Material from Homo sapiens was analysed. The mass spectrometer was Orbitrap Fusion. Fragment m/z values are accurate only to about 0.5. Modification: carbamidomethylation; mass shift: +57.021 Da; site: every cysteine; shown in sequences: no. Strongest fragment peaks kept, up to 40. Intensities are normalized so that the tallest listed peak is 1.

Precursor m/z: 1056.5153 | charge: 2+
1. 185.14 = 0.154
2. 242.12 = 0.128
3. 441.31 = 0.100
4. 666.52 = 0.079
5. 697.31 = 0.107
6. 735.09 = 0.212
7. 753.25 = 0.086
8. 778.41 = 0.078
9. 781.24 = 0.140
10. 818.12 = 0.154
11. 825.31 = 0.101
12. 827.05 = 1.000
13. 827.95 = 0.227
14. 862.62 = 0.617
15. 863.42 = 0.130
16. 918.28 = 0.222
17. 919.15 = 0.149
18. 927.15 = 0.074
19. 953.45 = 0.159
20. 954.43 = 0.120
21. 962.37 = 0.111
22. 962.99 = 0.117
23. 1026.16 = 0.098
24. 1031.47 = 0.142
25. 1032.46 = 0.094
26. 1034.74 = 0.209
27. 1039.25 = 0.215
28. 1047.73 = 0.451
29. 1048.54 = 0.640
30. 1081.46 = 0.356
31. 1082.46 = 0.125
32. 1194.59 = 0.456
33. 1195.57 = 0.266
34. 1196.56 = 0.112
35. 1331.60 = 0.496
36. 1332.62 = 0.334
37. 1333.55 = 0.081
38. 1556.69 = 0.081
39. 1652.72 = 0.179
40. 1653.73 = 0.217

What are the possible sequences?
TSAEAPSHHLQQQQQQQR[+10.0083] (99%)

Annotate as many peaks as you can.
- 185.14: y1
- 242.12: b3-H2O
- 441.31: y3
- 666.52: y10++
- 697.31: y5
- 735.09: y11++
- 753.25: a8
- 778.41: y12++
- 781.24: b8
- 825.31: y6
- 827.05: y13++
- 862.62: y14++
- 918.28: b9
- 919.15: b9 M+1
- 927.15: y15++
- 953.45: y7
- 954.43: y7 M+1
- 962.37: y16++
- 1031.47: b10
- 1032.46: b10 M+1
- 1047.73: p-H2O++
- 1081.46: y8
- 1082.46: y8 M+1
- 1194.59: y9
- 1195.57: y9 M+1
- 1331.60: y10
- 1332.62: y10 M+1
- 1652.72: y13
- 1653.73: b15-H2O

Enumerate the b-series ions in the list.
b8, b9 and b10.